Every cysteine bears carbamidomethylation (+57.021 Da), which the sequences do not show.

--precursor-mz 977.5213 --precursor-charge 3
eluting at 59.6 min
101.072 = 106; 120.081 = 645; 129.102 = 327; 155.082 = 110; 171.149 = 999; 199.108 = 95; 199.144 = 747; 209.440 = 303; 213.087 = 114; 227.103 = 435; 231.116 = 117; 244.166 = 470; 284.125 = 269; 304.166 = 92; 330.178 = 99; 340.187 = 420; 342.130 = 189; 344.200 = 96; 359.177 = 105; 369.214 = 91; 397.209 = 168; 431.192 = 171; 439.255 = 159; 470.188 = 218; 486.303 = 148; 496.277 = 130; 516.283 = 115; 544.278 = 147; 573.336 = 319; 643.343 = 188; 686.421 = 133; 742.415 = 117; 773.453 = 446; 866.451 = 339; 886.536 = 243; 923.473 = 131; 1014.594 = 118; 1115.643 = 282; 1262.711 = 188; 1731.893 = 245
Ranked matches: {"VVFGPELVMLNPDEQFTQLSLSGGKPK": 0.99}
Mods: none | Calculated mass: 2929.5259 Da | Explained intensity: 90% | Bond coverage: 13 of 26 | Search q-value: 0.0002 | Observed mass: 2929.542 Da
Assigned peaks: Imm-Q 101.072; Imm-F 120.081; y1-18 129.102; int GP 155.082; a2 171.149; int PE-28 199.108; b2 199.144; int PD 213.087; int PE 227.103; int VM 231.116; y2 244.166; int GPE 284.125; int VFG 304.166; int SGGK 330.178; int PEL 340.187; int PDE 342.130; int LVM 344.200; int MLN 359.177; int GPEL 397.209; int FGPE 431.192; int PELV 439.255; int PDEQ 470.188; y5 486.303; y6 573.336; y7 686.421; b7 742.415; y8 773.453; y16^2 866.451; y9 886.536; y17^2 923.473; y10 1014.594; y11 1115.643; y12 1262.711; y16 1731.893

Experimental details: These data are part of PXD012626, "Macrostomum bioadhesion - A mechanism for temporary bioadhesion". The sample was taken from Macrostomum lignano. Enzyme used for proteolysis: trypsin. Spectra from Q Exactive, fragmentation method HCD.